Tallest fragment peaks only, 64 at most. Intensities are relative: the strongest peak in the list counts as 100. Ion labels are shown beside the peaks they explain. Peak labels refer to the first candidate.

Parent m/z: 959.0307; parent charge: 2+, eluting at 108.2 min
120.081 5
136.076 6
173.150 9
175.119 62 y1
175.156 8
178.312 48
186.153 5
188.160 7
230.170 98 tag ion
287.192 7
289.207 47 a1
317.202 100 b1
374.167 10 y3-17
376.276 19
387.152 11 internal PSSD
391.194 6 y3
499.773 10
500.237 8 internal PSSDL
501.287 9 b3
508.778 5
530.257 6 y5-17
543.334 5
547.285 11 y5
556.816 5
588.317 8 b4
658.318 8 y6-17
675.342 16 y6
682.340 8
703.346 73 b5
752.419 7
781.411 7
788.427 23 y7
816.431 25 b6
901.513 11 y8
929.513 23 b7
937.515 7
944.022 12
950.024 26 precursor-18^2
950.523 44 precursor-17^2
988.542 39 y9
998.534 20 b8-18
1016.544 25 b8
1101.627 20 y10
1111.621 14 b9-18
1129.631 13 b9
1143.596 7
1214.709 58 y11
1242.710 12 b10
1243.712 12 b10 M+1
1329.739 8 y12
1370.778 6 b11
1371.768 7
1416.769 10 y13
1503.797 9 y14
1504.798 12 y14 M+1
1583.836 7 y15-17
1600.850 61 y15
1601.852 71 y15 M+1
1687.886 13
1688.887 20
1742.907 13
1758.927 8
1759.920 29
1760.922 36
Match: (+229.16)-SPSSDLLSILQGVTDR
Confidence: very strong, 99%
Mods: a TMT 6/10/11-plex tag on the N-terminus
Matched intensity: 77%
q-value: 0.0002
Precursor neutral mass: 1916.047 Da

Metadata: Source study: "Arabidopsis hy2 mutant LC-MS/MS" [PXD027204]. Sampled organism(s): Arabidopsis thaliana. Seedlings lysed in urea/SDS buffer, FASP digestion, TMT6 labelling, offline pre-fractionation on Ultimate 3000, nano-LC-MS/MS on Orbitrap Fusion Lumos with EASY-nLC; Proteome Discoverer 2.1 and Scaffold Q+. Sample details: strain: Col-4; material: seedlings; genotype: wild type; medium: half-strength Murashige and Skoog, 1% sucrose, agar; fraction: 5. Proteins were proteolysed with trypsin. The spectra come from Orbitrap Fusion Lumos, and fragmentation was by HCD.